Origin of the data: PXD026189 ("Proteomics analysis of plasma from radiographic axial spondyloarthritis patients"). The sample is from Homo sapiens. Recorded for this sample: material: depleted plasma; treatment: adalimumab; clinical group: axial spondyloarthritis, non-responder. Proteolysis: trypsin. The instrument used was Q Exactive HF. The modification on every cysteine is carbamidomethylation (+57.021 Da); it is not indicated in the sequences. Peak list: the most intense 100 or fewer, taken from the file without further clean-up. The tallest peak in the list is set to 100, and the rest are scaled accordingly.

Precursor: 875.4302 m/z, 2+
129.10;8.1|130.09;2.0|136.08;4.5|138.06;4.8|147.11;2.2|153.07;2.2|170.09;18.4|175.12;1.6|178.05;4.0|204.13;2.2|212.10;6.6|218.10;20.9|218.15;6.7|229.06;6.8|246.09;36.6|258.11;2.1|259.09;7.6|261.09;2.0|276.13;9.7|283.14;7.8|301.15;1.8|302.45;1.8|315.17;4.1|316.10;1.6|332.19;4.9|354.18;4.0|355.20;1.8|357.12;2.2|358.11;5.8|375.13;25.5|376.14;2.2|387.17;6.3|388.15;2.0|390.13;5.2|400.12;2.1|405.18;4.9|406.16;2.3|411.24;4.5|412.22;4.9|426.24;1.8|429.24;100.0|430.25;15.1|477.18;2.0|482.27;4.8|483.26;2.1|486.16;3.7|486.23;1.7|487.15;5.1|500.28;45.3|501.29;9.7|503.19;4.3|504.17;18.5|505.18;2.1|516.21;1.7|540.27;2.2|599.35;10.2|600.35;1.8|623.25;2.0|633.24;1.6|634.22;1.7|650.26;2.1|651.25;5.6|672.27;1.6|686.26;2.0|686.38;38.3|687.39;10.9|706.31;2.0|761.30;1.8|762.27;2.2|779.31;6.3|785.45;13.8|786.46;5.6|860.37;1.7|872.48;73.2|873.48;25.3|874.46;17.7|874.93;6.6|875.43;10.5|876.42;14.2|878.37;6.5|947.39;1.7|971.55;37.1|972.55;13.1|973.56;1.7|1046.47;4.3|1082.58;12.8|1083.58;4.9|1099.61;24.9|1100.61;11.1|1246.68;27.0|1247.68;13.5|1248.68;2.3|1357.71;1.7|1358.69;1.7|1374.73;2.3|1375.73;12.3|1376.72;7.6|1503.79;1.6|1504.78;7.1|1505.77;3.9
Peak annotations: 147.11 = y(1) +K, 218.15 = y(2) +A, 332.19 = y(3) +N, 429.24 = y(4) +P, 500.28 = y(5) +A, 599.35 = y(6) +V, 686.38 = y(7) +S, 785.45 = y(8) +V, 872.48 = y(9) +S, 971.55 = y(10) +V, 1099.61 = y(11) +Q, 1246.68 = y(12) +F, 1375.73 = y(13) +Q(+0.98), 246.09 = b(2) +NM, 375.13 = b(3) +E, 504.17 = b(4) +Q(+0.98), 651.25 = b(5) +F, 878.37 = b(7) +QV, 129.10 = y(1)-H2O, 130.09 = y(1)-NH3, 315.17 = y(3)-NH3, 411.24 = y(4)-H2O, 412.22 = y(4)-NH3, 483.26 = y(5)-NH3, 1082.58 = y(11)-NH3, 1357.71 = y(13)-H2O, 1358.69 = y(13)-NH3, 229.06 = b(2)-NH3, 357.12 = b(3)-H2O, 358.11 = b(3)-NH3, 486.16 = b(4)-H2O, 487.15 = b(4)-NH3, 633.24 = b(5)-H2O, 634.22 = b(5)-NH3, 761.30 = b(6)-H2O, 762.27 = b(6)-NH3, 860.37 = b(7)-H2O, 947.39 = b(8)-H2O, 218.10 = a(2), 623.25 = a(5), 212.10 = PN internal, 259.09 = EQ(+0.98) internal, 261.09 = ME internal, 276.13 = FQ internal, 283.14 = APN internal, 354.18 = APNA internal, 355.20 = SVAP internal, 388.15 = EQ(+0.98)F-H2O internal, 390.13 = MEQ(+0.98) internal, 405.18 = Q(+0.98)FQ internal, 406.16 = EQ(+0.98)F internal, 376.14 = b(3) isotope, 430.25 = y(4) isotope, 501.29 = y(5) isotope, 505.18 = b(4) isotope, 600.35 = y(6) isotope, 687.39 = y(7) isotope, 786.46 = y(8) isotope, 873.48 = y(9) isotope, 972.55 = y(10) isotope, 973.56 = y(10) 2nd isotope, 1083.58 = y(11)-NH3 isotope, 1100.61 = y(11) isotope, 1247.68 = y(12) isotope, 1248.68 = y(12) 2nd isotope
Sequence: NMEQ(+0.98)FQVSVSVAPNAK
How sure: 99%
Modifications: deamidation on Q4 | Elemental formula: C75H120N20O26S | Cleavages seen: 14 of 15 | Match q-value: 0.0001 | Protein match: Inter-alpha-trypsin inhibitor heavy chain H4 (ITIH4, Q14624) | Position in protein: 124-139 | Residues the ladder does not order: N1-M2